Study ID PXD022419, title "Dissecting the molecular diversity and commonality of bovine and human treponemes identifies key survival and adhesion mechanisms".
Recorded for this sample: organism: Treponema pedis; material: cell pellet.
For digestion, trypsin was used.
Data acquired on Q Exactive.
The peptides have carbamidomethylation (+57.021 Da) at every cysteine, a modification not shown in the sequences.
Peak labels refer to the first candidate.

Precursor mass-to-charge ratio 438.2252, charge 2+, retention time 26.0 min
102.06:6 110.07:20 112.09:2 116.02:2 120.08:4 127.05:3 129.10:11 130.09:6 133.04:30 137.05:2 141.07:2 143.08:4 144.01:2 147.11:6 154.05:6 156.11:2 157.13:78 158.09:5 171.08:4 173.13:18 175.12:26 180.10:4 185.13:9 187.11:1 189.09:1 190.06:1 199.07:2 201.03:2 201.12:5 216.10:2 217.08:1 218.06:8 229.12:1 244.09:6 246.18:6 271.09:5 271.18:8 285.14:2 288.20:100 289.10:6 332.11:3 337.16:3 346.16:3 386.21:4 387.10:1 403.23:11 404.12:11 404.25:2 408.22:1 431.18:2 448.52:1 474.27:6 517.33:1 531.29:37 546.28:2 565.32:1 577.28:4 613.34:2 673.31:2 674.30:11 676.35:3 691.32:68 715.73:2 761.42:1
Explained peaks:
| m/z | ion |
|---|---|
| 175.12 | y1+ +R |
| 288.20 | y2+ +L |
| 403.23 | y3+ +D |
| 474.27 | y4+ +A |
| 531.29 | y5+ +G |
| 691.32 | y6+ +C |
| 346.16 | y6++ |
| 185.13 | b2+ +AI |
| 158.09 | y1-NH3+ |
| 271.18 | y2-NH3+ |
| 386.21 | y3-NH3+ |
| 673.31 | y6-H2O+ |
| 674.30 | y6-NH3+ |
| 337.16 | y6-H2O++ |
| 157.13 | a2+ |
| 190.06 | internal CG-CO |
| 201.12 | internal DL-CO |
| 218.06 | internal CG |
| 229.12 | internal DL |
| 244.09 | internal GAD |
| 289.10 | internal CGA |
| 404.12 | internal CGAD |
| 112.09 | R-NH3 immonium |
| 133.04 | C(cam) immonium |
Match: AICGADLR
Confidence in the match: 99%
Next best: none close
Mods: only the fixed ones
Precursor error: +3.1 ppm
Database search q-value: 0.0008
Source protein: Ion-translocating oxidoreductase complex subunit D (nqrB, S5ZM51)
Location: 69-76
Precursor neutral mass: 874.436 Da
Order taken from the database: A1-I2